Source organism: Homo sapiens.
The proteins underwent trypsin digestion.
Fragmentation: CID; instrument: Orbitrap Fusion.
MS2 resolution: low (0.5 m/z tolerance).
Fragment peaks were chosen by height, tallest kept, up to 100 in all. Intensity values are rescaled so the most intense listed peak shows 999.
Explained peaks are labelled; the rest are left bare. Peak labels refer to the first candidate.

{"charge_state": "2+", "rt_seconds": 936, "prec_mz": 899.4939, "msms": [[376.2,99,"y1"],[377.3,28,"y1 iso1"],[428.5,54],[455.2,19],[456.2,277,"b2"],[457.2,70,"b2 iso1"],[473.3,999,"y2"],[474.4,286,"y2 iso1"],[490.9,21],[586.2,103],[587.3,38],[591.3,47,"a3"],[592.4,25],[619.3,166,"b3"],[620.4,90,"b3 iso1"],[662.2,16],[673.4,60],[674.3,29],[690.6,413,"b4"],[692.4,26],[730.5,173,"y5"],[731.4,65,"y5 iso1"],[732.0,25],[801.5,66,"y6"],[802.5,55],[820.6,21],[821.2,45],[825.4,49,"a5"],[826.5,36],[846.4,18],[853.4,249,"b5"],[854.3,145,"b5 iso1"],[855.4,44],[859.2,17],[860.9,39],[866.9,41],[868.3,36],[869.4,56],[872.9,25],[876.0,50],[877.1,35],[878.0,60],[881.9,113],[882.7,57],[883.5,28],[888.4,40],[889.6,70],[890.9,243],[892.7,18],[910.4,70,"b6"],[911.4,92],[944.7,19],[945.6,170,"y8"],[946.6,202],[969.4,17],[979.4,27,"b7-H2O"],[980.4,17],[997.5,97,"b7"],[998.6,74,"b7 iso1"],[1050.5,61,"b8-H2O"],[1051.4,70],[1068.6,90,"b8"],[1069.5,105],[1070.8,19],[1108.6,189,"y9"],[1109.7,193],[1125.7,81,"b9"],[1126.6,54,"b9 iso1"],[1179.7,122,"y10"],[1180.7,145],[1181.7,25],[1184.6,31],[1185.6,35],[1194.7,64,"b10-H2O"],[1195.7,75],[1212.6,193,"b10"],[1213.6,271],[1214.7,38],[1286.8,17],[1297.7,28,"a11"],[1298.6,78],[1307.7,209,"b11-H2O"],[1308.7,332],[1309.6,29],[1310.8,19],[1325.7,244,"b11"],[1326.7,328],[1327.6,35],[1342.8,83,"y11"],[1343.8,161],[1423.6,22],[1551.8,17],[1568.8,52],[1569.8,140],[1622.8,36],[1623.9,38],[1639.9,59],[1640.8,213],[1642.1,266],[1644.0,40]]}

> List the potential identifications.
[TMT6plex]-PEYAYGSAGSLPK[TMT6plex]
Confidence: secure
Next best: none found